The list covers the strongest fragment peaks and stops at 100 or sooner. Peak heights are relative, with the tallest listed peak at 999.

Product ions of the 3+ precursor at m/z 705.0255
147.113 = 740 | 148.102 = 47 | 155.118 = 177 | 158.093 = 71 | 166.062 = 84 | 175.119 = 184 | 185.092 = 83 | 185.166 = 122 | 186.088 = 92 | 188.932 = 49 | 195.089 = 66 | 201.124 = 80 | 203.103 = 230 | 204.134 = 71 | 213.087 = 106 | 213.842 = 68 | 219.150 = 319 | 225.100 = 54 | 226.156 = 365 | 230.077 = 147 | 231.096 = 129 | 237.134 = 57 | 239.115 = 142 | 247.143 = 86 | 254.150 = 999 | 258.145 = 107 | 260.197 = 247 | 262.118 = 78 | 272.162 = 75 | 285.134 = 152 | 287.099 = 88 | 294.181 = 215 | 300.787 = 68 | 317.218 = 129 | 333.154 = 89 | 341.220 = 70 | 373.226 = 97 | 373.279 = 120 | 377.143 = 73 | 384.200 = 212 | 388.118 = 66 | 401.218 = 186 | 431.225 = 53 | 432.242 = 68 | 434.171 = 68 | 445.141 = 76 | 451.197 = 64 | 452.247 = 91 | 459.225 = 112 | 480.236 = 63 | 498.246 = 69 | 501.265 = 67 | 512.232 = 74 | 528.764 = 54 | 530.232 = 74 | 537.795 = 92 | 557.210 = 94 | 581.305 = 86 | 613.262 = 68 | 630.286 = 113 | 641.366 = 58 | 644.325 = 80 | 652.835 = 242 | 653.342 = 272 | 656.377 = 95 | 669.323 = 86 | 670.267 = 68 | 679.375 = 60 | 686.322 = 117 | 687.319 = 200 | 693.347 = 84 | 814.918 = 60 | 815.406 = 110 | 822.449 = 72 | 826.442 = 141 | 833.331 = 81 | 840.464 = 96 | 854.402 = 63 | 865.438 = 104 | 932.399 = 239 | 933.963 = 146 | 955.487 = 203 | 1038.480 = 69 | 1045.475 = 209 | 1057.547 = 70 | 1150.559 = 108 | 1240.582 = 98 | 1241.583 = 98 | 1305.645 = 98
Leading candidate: FVHTSVHGVGHEFVQSAFK, probability 0.99
Modifications: none
Formula: C98H141N27O26
Theoretical neutral mass: 2112.0541 Da
Explained intensity: 25%
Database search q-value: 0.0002
Organism: Rattus norvegicus
Annotated peaks:
147.113,y1
219.150,a2
247.143,b2
294.181,y2
384.200,b3
452.247,y4
644.325,b12++
653.342,y12++
679.375,y6
814.918,y15++
826.442,y7
865.438,b8
933.963,y17++
955.487,y8
1305.645,y12

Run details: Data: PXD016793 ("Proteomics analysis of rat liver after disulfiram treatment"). The sample under study is from Rattus norvegicus. Sample details: strain: Sprague-Dawley; material: liver; treatment: disulfiram; dose: 100 mg/kg body weight; medium: standard diet; time: 12 weeks. Enzymatic digestion was performed using trypsin. Spectra were acquired by HCD fragmentation; the instrument was Q Exactive.